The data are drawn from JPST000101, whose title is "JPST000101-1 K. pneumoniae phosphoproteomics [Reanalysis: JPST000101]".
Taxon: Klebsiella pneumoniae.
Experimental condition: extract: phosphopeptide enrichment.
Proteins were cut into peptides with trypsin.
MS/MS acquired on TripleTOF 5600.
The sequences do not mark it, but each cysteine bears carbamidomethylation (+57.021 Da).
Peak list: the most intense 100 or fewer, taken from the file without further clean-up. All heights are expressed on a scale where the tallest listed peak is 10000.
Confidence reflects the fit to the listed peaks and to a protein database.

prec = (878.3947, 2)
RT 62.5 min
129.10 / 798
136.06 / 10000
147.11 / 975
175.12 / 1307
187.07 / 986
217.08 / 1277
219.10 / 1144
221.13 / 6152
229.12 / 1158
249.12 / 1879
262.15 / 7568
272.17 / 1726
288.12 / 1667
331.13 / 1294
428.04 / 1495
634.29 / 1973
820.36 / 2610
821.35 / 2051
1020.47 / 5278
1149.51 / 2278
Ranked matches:
1) TFTDAAESIGEAWDSR - high
Modified residues: none
Molecular formula: C75H110N20O29
Calculated monoisotopic mass: 1754.7748 Da
Error: +0.1 ppm
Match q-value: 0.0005
Protein: Methionine--tRNA ligase (metG, A6TBK7)
Position in protein: 421-436
Organism: Klebsiella pneumoniae
Measured neutral mass: 1754.775 Da
Order taken from the database: T1-F2, T3-A6, S8-I9, G10-E11, A12-D14
Assigned peaks: 175.12 y1, 262.15 y2, 634.29 y5, 820.36 y7, 1020.47 y9, 1149.51 y10, 249.12 b2, 221.13 a2, 187.07 int(DA), 217.08 int(TD), 288.12 int(TDA)